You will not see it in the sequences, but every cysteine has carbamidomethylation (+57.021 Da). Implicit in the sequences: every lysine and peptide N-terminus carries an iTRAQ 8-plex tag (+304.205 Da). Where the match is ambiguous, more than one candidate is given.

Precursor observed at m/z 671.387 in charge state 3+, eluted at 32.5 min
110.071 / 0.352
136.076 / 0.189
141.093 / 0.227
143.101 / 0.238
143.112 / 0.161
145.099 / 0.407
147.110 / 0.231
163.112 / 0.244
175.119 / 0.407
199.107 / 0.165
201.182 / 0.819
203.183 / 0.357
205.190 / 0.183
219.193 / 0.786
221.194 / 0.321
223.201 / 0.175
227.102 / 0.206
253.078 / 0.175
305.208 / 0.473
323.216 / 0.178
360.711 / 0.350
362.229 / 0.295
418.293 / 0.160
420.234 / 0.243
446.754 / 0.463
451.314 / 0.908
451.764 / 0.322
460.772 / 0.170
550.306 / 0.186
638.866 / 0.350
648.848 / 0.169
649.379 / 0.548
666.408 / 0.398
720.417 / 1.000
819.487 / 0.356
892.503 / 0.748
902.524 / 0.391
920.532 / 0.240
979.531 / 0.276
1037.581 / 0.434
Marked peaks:
451.314 → y1 +K
666.408 → y3 +SQ
892.503 → y5 +PE
446.754 → y5++
979.531 → y6 +S
550.306 → b3 +SGT
649.379 → b4 +V
720.417 → b5 +A
819.487 → b6 +V
920.532 → b7 +T
902.524 → b7-H2O
Possible sequences:
1. SGTVAVTLSPESQK (almost certain)
PTMs: only the fixed ones
Calculated mass: 2011.1411 Da
Backbone bonds with an ion: 9 of 13
Source protein: RNA helicase (C7M84_010856, A0A423T2W4)
Protein positions: 76-89
Protein's organism: Penaeus vannamei
Observed mass: 2011.139 Da

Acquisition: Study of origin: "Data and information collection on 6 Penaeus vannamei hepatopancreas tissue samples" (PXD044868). The sample was taken from Penaeus vannamei. Enzymatic digestion was performed using trypsin. The spectra were recorded on Q Exactive HF.